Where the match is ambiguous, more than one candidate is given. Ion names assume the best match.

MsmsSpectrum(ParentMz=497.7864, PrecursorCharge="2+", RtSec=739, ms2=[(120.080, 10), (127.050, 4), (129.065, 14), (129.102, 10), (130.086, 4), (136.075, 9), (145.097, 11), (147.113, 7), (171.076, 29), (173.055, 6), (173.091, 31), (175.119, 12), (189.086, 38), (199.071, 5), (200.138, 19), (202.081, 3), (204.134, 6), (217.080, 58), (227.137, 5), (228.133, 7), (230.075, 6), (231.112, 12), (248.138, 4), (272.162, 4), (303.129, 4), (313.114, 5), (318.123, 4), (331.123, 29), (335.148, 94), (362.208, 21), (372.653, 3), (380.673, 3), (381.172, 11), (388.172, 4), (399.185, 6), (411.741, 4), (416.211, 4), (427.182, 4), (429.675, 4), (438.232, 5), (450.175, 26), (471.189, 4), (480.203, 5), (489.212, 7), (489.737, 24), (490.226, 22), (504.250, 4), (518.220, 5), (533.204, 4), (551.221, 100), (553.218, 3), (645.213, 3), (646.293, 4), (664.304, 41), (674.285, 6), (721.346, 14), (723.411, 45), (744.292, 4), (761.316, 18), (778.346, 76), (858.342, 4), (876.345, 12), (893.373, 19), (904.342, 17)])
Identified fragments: 175.119 (y1); 411.741 (y7(2+)); 173.091 (b2); 272.162 (b3); 723.411 (b7); 362.208 (b7(2+)); 145.097 (a2)
Potential peptides: {"TAVPEPKPR": 0.80}

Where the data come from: Taxon: Caenorhabditis elegans. Conditions of this sample: material: embryos; treatment: heat stress (26 °C); extract: GFP-Trap immunoprecipitation. Protease: trypsin. Mass spectrometer Orbitrap Exploris 480, fragmentation HCD.